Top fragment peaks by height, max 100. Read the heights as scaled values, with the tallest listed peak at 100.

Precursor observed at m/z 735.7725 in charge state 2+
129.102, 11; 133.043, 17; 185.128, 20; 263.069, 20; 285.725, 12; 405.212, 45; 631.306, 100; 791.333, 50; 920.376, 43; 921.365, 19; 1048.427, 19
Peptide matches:
  M(+15.99)DC(+57.02)QEC(+57.02)PEGYR(+10.01) 99%
Molecular formula: C50[13C]6H85N13[15N]4O23S3
Precursor error: +3.8 ppm
Intensity explained: 88%
Bond coverage: 7 of 10
Protein: Filamin-A (FLNA, P21333)
Protein positions: 2474-2484
Residues the ladder does not order: M1-D2, P7-E8, G9-Y10
Fragment annotation:
ion	m/z
imm(C(cam))	133.043
y1	185.128
b2	263.069
y3	405.212
y5	631.306
y6	791.333
y7	920.376
y8	1048.427

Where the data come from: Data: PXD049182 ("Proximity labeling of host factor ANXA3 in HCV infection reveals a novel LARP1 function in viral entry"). The sample: organism: Homo sapiens; hepatitis C virus; strain: Huh7.5; material: cell lysate streptavidin pull-down; extract: biotinylated proteins, streptavidin enrichment, in-gel trypsin digest. The protease used was trypsin. The instrument was Q Exactive, and the fragmentation method was HCD.